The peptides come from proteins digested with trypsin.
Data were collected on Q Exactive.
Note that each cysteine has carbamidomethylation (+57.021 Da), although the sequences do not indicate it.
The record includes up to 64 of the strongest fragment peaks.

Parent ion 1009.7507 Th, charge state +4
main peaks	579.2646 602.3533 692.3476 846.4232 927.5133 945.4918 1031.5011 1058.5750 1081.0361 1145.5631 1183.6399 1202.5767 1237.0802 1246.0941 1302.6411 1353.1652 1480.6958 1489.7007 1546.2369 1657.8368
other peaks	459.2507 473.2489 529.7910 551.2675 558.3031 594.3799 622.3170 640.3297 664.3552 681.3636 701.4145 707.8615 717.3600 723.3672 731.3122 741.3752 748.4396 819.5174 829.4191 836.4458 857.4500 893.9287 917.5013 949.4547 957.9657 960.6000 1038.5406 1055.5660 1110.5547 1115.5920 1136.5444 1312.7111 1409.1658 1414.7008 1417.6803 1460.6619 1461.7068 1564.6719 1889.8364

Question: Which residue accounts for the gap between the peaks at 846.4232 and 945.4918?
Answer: The residue matching the gap of 99.0686 is valine (V), residue mass 99.0684.

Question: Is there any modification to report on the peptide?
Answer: Yes, the peptide is modified: phosphorylation on S3.

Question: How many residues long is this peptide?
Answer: A total of 37 residues.

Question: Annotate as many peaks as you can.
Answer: 602.3533: y6; 701.4145: y7 +V; 927.5133: y9 +PE; 1055.5660: y10 +Q; 1312.7111: y12 +EK; 1657.8368: y15 +SEE; 829.4191: y15²⁺; 957.9657: y17²⁺ +QE; 1031.5011: y18²⁺ +F; 1081.0361: y19²⁺ +V; 1145.5631: y20²⁺ +E; 1202.5767: y21²⁺ +N; 1246.0941: y22²⁺ +S; 1302.6411: y23²⁺ +L; 1353.1652: y24²⁺ +T; 1417.6803: y25²⁺ +E; 1489.7007: y27²⁺ +GS; 1546.2369: y28²⁺ +L; 579.2646: b5; 692.3476: b6 +L; 846.4232: b8 +PG; 945.4918: b9 +V; 473.2489: b9²⁺; 1058.5750: b10 +L; 529.7910: b10²⁺; 1115.5920: b11 +G; 558.3031: b11²⁺; 1038.5406: y10-NH3; 949.4547: y17-NH3²⁺; 1136.5444: y20-H2O²⁺; 1237.0802: y22-H2O²⁺; 1409.1658: y25-NH3²⁺; 1480.6958: y27-H2O²⁺; 748.4396: b8-H3PO4; 960.6000: b10-H3PO4; 1414.7008: b14-H2O; 707.8615: b14-H2O²⁺; 551.2675: a5; 664.3552: a6; 917.5013: a9

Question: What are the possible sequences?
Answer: RAS(+79.97)AILPGVLGSETLSNEVFQESEEEKQPEVPSSLAK, probability 99%

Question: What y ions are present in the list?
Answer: y6, y7, y9, y10, y12, y15, y17, y18, y19, y20, y21, y22, y23, y24, y25, y27 and y28.

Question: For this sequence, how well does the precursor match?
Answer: With a calculated m/z of 1009.7504, the error comes to +0.3 ppm.

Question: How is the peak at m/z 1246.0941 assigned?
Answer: The ion y22²⁺ gives the peak at m/z 1246.0941; it corresponds to the last 22 residues (SNEVFQESEEEKQPEVPSSLAK), charge 2+.

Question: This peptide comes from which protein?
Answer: Protein Niban 1 (NIBAN1, Q9BZQ8), residues 600 to 636.